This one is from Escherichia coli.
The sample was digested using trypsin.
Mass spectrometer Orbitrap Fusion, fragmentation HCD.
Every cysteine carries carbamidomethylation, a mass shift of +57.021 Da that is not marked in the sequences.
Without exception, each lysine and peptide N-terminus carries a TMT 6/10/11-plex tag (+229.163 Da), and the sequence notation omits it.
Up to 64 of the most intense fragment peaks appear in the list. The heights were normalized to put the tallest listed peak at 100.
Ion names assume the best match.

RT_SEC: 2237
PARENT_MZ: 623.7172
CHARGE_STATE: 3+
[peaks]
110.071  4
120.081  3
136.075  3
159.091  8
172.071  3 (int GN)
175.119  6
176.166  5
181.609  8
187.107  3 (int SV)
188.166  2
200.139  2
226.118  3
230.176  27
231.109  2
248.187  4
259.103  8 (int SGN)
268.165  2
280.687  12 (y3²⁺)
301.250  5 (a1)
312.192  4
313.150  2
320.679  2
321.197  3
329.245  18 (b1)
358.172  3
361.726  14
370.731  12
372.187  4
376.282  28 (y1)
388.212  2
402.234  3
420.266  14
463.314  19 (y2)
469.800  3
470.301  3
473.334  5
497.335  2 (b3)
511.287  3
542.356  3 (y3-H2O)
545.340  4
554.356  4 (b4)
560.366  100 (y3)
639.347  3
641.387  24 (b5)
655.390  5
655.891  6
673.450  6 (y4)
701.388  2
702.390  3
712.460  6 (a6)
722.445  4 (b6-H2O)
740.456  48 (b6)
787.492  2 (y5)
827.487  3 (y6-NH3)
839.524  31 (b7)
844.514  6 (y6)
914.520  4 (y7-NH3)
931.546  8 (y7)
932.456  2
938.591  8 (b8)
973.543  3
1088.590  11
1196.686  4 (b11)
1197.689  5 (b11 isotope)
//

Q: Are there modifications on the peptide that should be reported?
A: No, none.

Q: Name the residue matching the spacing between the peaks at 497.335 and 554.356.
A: Taking the difference yields 57.021, in agreement with glycine (G), residue mass 57.021.

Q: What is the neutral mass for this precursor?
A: The m/z less the proton mass (1.00728), all multiplied by 3, is 1868.130 Da.

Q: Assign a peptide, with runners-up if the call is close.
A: VPAGSVVVSGNLPSK
Match confidence: 99%
Other contenders: n/a